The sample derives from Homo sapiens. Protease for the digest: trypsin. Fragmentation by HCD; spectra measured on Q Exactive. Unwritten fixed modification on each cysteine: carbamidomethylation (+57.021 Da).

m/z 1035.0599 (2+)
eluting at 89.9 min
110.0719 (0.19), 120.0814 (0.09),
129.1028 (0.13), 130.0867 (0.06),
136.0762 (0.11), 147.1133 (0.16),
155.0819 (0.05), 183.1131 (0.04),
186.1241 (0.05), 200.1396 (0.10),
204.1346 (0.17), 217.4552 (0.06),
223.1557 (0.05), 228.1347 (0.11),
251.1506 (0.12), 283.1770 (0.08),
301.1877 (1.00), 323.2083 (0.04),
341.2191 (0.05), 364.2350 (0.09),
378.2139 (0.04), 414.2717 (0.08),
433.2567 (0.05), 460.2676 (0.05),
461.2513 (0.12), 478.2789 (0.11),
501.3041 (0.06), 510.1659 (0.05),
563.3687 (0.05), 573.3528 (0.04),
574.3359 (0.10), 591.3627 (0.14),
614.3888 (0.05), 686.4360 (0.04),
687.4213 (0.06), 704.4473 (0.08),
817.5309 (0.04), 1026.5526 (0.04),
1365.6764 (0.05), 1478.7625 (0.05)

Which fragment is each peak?
- 147.1133: y1 +K
- 204.1346: y2 +G
- 301.1877: y3 +P
- 414.2717: y4 +L
- 501.3041: y5 +S
- 614.3888: y6 +L
- 1365.6764: y12
- 1478.7625: y13 +I
- 228.1347: b2 +QV
- 341.2191: b3 +I
- 478.2789: b4 +H
- 591.3627: b5 +L
- 704.4473: b6 +I
- 817.5309: b7 +L
- 129.1028: y1-H2O
- 130.0867: y1-NH3
- 186.1241: y2-H2O
- 283.1770: y3-H2O
- 323.2083: b3-H2O
- 460.2676: b4-H2O
- 461.2513: b4-NH3
- 573.3528: b5-H2O
- 574.3359: b5-NH3
- 686.4360: b6-H2O
- 687.4213: b6-NH3
- 200.1396: a2
- 563.3687: a5
- 1026.5526: prec-NH3^2+
- 155.0819: internal-PG
- 223.1557: internal-IH-CO
- 251.1506: internal-IH
- 364.2350: internal-IHL
- 510.1659: internal-CYAD
- 110.0719: imm(H)
- 136.0762: imm(Y)

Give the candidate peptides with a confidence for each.
QVIHLILECYADLSLPGK, very high

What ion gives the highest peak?
The peak at m/z 301.1877 comes from y3, that is, the last 3 residues (PGK), charge 1+.

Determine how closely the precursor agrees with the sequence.
The theoretical m/z is 1035.0586, which gives an error of +1.2 ppm.

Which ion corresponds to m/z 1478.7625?
m/z 1478.7625 is assigned as y13, that is, the last 13 residues (ILECYADLSLPGK), charge 1+.

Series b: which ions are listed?
b2, b3, b4, b5, b6 and b7.